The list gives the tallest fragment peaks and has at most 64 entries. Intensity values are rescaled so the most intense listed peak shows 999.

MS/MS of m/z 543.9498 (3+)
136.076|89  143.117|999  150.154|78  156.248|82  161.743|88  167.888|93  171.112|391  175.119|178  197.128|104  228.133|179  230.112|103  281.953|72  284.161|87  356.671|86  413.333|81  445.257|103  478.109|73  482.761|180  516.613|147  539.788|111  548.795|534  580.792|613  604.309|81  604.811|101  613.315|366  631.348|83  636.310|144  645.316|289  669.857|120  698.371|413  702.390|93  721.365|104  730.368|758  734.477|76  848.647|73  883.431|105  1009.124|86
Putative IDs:
* GLGIEPVM[Oxidation]VTGDNRR [0.90]
Elemental formula: C67H116N22O23S; Calculated monoisotopic mass: 1628.8304 Da; Mass error: -1.8 ppm; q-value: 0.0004; Neutral mass: 1628.828 Da; Order taken from the database: G1-L2, P6-D12, N13-R14
Labelled peaks:
136.076|89 [unknown]  143.117|999 [a2]  150.154|78 [unknown]  156.248|82 [unknown]  161.743|88 [unknown]  167.888|93 [unknown]  171.112|391 [b2]  175.119|178 [y1]  197.128|104 [PV internal]  228.133|179 [b3]  230.112|103 [unknown]  281.953|72 [unknown]  284.161|87 [unknown]  356.671|86 [unknown]  413.333|81 [unknown]  445.257|103 [y3]  478.109|73 [unknown]  482.761|180 [unknown]  516.613|147 [unknown]  539.788|111 [unknown]  548.795|534 [y10-CH4SO^2]  580.792|613 [y10^2]  604.309|81 [unknown]  604.811|101 [unknown]  613.315|366 [y11-CH4SO^2]  631.348|83 [unknown]  636.310|144 [y11-H2O^2]  645.316|289 [y11^2]  669.857|120 [unknown]  698.371|413 [y13-CH4SO^2]  702.390|93 [unknown]  721.365|104 [y13-H2O^2]  730.368|758 [y13^2]  734.477|76 [unknown]  848.647|73 [unknown]  883.431|105 [unknown]  1009.124|86 [unknown]

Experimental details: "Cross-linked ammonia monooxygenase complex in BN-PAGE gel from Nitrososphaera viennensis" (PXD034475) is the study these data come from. The specimen is from Nitrososphaera viennensis EN76. Enzyme: trypsin. Fragment spectra were generated by HCD and measured on Q Exactive HF.